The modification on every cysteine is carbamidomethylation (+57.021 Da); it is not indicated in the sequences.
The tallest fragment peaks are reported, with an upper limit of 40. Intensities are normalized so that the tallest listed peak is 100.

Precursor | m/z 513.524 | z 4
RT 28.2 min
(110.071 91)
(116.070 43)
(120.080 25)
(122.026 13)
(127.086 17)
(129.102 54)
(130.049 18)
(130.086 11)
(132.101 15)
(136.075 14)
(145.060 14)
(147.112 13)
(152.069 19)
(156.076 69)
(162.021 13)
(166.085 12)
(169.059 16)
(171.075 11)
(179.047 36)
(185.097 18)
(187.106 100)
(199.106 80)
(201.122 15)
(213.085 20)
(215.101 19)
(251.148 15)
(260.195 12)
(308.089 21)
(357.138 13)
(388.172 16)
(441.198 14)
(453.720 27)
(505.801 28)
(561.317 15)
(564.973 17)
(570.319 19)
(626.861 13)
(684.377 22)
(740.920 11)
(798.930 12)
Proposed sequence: DVSGPDIDIEGPEGKLKGPK (90%)
PTMs: none
Share of listed intensity explained: 35%
From protein: Neuroblast differentiation-associated protein AHNAK (AHNAK, Q09666)
Species: Homo sapiens
Precursor neutral mass: 2050.067 Da
Peak annotations:
147.112 → y1
505.801 → y10(2+)
570.319 → y11(2+)
626.861 → y12(2+)
684.377 → y13(2+)
740.920 → y14(2+)
564.973 → y16(3+)
215.101 → b2
129.102 → y1-H2O
130.086 → y1-NH3
561.317 → y11-H2O(2+)
187.106 → a2
357.138 → internal-SGPD
441.198 → internal-PDID

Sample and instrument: The analysed material came from Homo sapiens. Sample conditions: material: urine; clinical group: healthy; extract: endogenous peptide fraction (ultrafiltrate); fraction: fraction 7-9; method: LC-MS/MS, Q Exactive. The fragmentation method was HCD.